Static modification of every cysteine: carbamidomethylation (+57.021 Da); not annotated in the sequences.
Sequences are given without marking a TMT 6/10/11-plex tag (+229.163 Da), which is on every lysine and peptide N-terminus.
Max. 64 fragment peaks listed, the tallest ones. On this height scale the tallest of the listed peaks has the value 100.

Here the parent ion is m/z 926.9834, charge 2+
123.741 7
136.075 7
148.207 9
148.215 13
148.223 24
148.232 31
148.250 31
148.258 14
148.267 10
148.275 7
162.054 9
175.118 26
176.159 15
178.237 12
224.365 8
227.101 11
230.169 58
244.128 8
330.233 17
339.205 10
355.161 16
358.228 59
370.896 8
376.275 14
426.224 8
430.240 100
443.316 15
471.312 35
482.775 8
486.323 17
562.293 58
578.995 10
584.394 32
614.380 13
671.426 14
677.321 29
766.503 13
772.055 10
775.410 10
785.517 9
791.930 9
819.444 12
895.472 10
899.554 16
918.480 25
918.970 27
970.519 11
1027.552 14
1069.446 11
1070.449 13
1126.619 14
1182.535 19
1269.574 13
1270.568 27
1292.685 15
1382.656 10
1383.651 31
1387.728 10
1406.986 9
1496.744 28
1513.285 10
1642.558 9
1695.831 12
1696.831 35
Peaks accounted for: {"175.118": "y1 +R", "562.293": "y6", "677.321": "y7 +D", "1069.446": "y10 +NYD", "1182.535": "y11 +L", "1269.574": "y12 +S", "1382.656": "y13 +L", "358.228": "b1 +Q", "471.312": "b2 +I", "584.394": "b3 +L", "671.426": "b4 +S", "766.503": "b5-H2O", "330.233": "a1", "443.316": "a2", "244.128": "TAA internal", "136.075": "imm. Y", "230.169": "cleaved tag", "1070.449": "y10 13C"}
Suggested sequence: QILSLNYDDSTAAGR
ID confidence: 99%
Mods: only the fixed ones
Elemental formula: C76[13C]4H130N21[15N]O28
Theoretical neutral mass: 1851.9529 Da
Explained intensity: 37%
Backbone bonds with an ion: 8 of 14
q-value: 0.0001
Source protein: WASH complex subunit 5 (WASHC5, A0ABI7YX44)
Observed mass: 1851.952 Da

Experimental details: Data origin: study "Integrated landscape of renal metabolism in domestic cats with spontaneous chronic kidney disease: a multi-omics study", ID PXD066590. The sample is from Felis catus. The study profiles metabolic reprogramming in the kidneys of domestic cats with spontaneous chronic kidney disease, comparing healthy controls, early-stage (IRIS 1/2) and late-stage (IRIS 3/4) CKD. Renal cortex and medulla proteomes were measured with TMT 6-plex multiplexing, with pooled reference channels in every set, alongside serum metabolomics and tissue RNA-seq. Recorded for this sample: material: kidney cortex. Proteolytic enzyme: trypsin. The mass spectrometer was Orbitrap Fusion Lumos.